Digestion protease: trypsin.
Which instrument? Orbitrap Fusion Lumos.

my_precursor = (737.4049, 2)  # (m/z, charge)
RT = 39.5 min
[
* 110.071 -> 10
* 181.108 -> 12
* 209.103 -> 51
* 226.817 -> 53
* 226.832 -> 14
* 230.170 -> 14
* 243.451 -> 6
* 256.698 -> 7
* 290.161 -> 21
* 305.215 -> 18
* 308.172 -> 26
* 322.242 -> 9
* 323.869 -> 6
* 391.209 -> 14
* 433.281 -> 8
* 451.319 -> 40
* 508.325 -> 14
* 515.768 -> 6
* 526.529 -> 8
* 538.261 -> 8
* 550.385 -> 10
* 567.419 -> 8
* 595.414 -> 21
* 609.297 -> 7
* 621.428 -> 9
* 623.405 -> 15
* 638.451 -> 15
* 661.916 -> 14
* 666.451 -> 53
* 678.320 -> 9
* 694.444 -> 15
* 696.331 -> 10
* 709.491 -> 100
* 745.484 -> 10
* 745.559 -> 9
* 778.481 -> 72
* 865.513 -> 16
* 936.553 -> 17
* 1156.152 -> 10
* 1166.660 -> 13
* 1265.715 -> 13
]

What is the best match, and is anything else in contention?
HAVTEASPMVK(+304.21)
Confidence: near certain
Runners-up: -

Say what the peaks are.
110.071 → H immonium
181.108 → a_2
209.103 → b_2
290.161 → b_3-H2O
305.215 → tag ion
308.172 → b_3
391.209 → b_4-H2O
451.319 → y_1
538.261 → b_5
550.385 → y_2
609.297 → b_6
678.320 → b_7-H2O
696.331 → b_7
778.481 → y_4
865.513 → y_5
936.553 → y_6
1265.715 → y_9

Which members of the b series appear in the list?
b2, b3, b5, b6 and b7.

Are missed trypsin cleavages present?
Zero missed sites.